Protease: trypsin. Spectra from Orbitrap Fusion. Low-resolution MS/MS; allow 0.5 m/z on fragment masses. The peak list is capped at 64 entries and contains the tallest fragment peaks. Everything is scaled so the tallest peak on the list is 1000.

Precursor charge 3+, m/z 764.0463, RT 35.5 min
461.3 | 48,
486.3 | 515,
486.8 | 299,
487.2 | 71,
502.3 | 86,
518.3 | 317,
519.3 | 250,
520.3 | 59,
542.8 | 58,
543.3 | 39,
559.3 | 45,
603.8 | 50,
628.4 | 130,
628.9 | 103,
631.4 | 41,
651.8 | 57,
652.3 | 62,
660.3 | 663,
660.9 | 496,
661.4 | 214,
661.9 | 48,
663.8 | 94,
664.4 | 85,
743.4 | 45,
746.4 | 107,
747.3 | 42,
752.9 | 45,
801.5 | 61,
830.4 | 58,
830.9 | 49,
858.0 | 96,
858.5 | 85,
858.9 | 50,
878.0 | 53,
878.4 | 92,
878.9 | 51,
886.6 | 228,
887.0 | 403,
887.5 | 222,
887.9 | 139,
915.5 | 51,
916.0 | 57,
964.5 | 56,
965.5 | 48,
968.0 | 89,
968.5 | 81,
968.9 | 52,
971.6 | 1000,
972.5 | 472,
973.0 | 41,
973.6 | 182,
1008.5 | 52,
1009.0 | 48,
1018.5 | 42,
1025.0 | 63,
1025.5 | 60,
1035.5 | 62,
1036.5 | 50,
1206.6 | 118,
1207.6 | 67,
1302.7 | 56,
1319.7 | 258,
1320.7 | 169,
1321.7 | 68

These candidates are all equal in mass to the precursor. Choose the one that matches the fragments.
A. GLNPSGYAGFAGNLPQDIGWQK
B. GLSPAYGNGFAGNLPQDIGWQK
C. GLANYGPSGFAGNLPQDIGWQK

Candidate C.

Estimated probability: 99%
Peak identities: 971.6 (y8), 660.3 (b14^2+), 486.3 (y8^2+), 972.5 (y8 iso1), 518.3 (y4), 1319.7 (b14), 886.6 (y17^2+), 1320.7 (b14 iso1), 628.4 (y11^2+), 1206.6 (b13), 746.4 (y6), 858.0 (y16^2+), 663.8 (y12^2+), 968.0 (y18^2+), 502.3 (b5-NH3), 1207.6 (b13 iso1), 1025.0 (y19^2+), 1035.5 (b11), 830.4 (b17^2+), 542.8 (y9^2+), 1302.7 (b14-NH3), 964.5 (b10), 1008.5 (b20^2+), 915.5 (b19^2+), 1036.5 (b11 iso1), 603.8 (b13^2+), 461.3 (y3), 743.4 (b8-NH3), 1018.5 (b11-NH3), 747.3 (y6 iso1), 631.4 (y5)